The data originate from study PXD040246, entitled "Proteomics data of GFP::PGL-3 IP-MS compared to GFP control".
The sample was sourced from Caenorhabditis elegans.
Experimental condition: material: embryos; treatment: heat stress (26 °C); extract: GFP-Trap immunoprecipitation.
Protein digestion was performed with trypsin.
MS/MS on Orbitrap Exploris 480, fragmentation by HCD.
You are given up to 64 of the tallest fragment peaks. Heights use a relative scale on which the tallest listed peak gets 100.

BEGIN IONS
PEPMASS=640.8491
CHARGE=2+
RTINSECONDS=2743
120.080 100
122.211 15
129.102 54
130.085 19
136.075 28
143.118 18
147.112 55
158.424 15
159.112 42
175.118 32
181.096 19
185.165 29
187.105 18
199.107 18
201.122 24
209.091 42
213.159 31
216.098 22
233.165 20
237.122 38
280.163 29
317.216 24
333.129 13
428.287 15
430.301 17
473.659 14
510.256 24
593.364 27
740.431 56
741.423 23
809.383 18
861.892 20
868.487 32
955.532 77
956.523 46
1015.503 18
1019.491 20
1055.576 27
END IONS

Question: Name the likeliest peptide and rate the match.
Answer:
  EPVSQFYLGIK: very high

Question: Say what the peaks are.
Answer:
147.112 → y(1) +K
317.216 → y(3) +GI
430.301 → y(4) +L
593.364 → y(5) +Y
740.431 → y(6) +F
868.487 → y(7) +Q
129.102 → y(1)-H2O
130.085 → y(1)-NH3
209.091 → b(2)-H2O
199.107 → a(2)
159.112 → internal VS-CO
187.105 → internal VS
216.098 → internal SQ
120.080 → Imm-F
136.075 → Imm-Y

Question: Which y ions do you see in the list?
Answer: y1, y3, y4, y5, y6 and y7.

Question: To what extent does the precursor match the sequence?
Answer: By calculation the m/z is 640.8479, which means an error of +1.9 ppm.

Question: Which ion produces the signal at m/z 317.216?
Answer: It is y(3) at m/z 317.216: the last 3 residues (GIK), charge 1+.

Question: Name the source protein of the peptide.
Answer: WD_REPEATS_REGION domain-containing protein (CELE_Y39G10AR.9, Q95XR3), residues 47 to 57.